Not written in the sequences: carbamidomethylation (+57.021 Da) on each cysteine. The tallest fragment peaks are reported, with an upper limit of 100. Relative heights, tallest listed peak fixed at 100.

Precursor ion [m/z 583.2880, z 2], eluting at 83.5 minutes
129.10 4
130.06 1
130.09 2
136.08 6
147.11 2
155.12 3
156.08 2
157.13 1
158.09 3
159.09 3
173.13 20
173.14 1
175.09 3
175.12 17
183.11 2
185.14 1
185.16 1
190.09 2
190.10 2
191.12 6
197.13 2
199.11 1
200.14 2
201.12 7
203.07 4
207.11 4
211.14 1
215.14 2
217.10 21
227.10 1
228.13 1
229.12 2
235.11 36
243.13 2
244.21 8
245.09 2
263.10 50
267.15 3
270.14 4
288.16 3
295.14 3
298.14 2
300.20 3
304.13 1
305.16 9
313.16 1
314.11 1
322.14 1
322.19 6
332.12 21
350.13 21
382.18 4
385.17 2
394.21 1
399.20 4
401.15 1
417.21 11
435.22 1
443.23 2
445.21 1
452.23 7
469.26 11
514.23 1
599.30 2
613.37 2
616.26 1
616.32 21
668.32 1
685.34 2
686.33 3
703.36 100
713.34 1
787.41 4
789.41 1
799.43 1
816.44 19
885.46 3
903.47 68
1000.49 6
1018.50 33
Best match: FDSISFFFR
Posterior probability: 0.99
Modified residues: none | Elemental formula: C58H76N12O14 | Monoisotopic mass: 1164.5604 Da | Mass error: +0.9 ppm | Source protein: 4-alpha-glucanotransferase (EHI_084680, C4M1J9) | Measured neutral mass: 1164.561 Da | Order taken from the database: none
Annotation:
703.36 → y5
903.47 → y7
263.10 → b2
235.11 → a2
1018.50 → y8
332.12 → b3-18
616.32 → y4
350.13 → b3
173.13 → int(SI-28)
816.44 → y6
175.12 → y1
469.26 → y3
305.16 → y2-17
452.23 → y3-17
201.12 → int(SI)
322.19 → y2
1000.49 → y8-18
382.18 → int(SFF)
270.14 → int(SIS-18)
203.07 → int(DS)
295.14 → int(FF)
885.46 → y7-18
267.15 → int(FF-28)
686.33 → y5-17
288.16 → int(SIS)
158.09 → y1-17
685.34 → y5-18
599.30 → y4-17
443.23 → y7-18^2
245.09 → b2-18
183.11 → int(SI-18)
435.22 → int(SISF)
322.14 → a3
445.21 → b4-18

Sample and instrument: The sample material stems from Entamoeba histolytica HM-1:IMSS. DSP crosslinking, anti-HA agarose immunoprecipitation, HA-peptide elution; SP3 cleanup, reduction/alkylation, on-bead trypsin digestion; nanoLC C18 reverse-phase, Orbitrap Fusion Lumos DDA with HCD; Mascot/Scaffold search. Experimental condition: strain: HM-1:IMSS; material: trophozoites; genotype: empty vector (pEhEx-HA mock); treatment: DSP crosslinking; medium: BIS medium; extract: anti-HA co-immunoprecipitation eluate. The protein sample was treated with trypsin for digestion. Instrument of acquisition: Orbitrap Fusion Lumos.